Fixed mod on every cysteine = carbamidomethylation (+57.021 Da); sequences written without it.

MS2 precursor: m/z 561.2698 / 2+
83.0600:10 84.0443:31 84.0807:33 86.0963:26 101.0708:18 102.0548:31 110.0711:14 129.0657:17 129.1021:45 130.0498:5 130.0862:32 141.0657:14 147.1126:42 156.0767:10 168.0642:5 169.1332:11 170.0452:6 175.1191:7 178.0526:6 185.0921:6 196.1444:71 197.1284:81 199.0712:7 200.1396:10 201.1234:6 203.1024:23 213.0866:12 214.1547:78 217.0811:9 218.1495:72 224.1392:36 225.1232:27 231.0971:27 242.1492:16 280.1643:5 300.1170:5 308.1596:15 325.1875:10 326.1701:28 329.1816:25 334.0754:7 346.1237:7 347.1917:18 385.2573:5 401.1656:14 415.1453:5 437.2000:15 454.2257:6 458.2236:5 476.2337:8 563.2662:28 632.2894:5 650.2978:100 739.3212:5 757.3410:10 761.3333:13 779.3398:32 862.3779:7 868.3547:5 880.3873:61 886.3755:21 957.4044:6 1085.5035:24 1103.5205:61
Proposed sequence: QLTESSEEAK 0.99
Modifications: none
Calculated mass: 1120.5248 Da
Share of listed intensity explained: 69%
Backbone bonds with an ion: 8 of 9
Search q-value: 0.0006
Protein's organism: Mus musculus
Precursor neutral mass: 1120.525 Da
Residues the ladder does not order: Q1-L2
Peak annotations: 84.0443 -> E-H2O immonium | 84.0807 -> K-NH3 immonium | 86.0963 -> L/I immonium | 101.0708 -> a1 | 102.0548 -> E immonium | 129.1021 -> y1-H2O | 130.0862 -> y1-NH3 | 147.1126 -> y1 | 199.0712 -> internal-ES-H2O | 200.1396 -> y2-H2O | 201.1234 -> y2-NH3 | 203.1024 -> internal-TE-CO | 213.0866 -> internal-TE-H2O | 214.1547 -> a2 | 217.0811 -> internal-ES | 218.1495 -> y2 | 224.1392 -> b2-H2O | 225.1232 -> b2-NH3 | 231.0971 -> internal-TE | 242.1492 -> b2 | 325.1875 -> b3-H2O | 326.1701 -> b3-NH3 | 329.1816 -> y3-H2O | 346.1237 -> internal-SEE | 347.1917 -> y3 | 454.2257 -> b4-H2O | 458.2236 -> y4-H2O | 476.2337 -> y4 | 563.2662 -> y5 | 632.2894 -> y6-H2O | 650.2978 -> y6 | 757.3410 -> b7-H2O | 761.3333 -> y7-H2O | 779.3398 -> y7 | 862.3779 -> y8-H2O | 880.3873 -> y8 | 886.3755 -> b8-H2O

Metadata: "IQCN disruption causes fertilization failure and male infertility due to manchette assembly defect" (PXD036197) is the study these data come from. Organism of origin: Mus musculus. enzyme=trypsin. Source instrument: Q Exactive HF. These are deconvoluted peaks, so an ion of higher charge, the precursor included, can appear at its 1+ m/z.